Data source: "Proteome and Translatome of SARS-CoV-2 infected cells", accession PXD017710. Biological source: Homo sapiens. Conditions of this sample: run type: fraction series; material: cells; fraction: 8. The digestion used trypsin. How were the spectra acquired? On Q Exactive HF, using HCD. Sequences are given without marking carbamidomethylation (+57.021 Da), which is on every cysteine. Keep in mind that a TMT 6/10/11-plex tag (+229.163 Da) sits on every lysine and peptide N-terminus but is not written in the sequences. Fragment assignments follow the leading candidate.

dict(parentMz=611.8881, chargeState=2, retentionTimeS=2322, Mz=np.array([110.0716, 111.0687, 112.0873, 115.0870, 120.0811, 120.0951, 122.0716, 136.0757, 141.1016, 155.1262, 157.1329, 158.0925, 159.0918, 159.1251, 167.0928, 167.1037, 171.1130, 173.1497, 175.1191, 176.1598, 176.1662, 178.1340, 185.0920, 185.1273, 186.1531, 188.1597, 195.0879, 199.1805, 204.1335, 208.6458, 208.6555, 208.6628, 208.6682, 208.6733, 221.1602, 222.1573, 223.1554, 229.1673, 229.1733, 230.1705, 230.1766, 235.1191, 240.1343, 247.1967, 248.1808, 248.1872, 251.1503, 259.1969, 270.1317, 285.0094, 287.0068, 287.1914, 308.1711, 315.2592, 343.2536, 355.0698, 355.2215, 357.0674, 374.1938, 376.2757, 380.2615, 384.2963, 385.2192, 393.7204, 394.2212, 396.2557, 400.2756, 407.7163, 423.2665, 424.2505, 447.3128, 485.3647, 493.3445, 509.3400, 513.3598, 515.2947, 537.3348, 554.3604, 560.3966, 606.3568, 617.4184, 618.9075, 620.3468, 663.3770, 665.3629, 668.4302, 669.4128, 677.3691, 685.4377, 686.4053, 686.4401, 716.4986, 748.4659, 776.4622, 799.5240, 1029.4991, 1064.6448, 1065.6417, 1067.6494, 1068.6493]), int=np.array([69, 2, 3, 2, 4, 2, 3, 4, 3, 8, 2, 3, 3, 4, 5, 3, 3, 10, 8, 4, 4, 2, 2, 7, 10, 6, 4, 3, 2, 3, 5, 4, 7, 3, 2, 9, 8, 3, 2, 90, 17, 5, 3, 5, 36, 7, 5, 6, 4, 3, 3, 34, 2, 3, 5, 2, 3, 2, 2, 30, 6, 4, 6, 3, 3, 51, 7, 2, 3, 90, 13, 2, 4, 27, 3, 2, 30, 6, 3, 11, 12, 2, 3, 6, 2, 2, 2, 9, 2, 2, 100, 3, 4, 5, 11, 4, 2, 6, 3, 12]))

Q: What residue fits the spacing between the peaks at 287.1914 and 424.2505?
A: Gap of 137.0591 observed, consistent with residue mass 137.0589 for histidine (H).

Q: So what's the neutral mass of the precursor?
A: 1221.762 Da, found by subtracting 1.00728 from the m/z and multiplying the difference by 2.

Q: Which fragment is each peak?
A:
110.0716 immonium H
157.1329 LA-CO internal
171.1130 GL internal
185.1273 LA internal
223.1554 HL-CO internal
230.1705 tag ion
240.1343 LS[Dehydrated]G internal
251.1503 HL internal
259.1969 a1+
287.1914 b1+
376.2757 y1+
396.2557 a2+
424.2505 b2+
447.3128 y2+
509.3400 a3+
537.3348 b3+
560.3966 y3+
606.3568 b4+
617.4184 y4+
663.3770 b5+
668.4302 y5-H2O+
669.4128 y5-NH3+
686.4401 y5+
748.4659 a6+
776.4622 b6+
799.5240 y6+

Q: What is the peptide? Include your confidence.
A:
1. GHLS[Dehydrated]GLAK (probable, 90%)

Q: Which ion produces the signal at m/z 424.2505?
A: Peak m/z 424.2505 -> b2+: the first 2 residues (GH), charge 1+.

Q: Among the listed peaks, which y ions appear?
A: y1, y2, y3, y4, y5 and y6.

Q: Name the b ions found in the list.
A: b1, b2, b3, b4, b5 and b6.

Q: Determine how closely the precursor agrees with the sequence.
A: The calculated m/z equals 611.8872; accordingly, the error equals +1.4 ppm.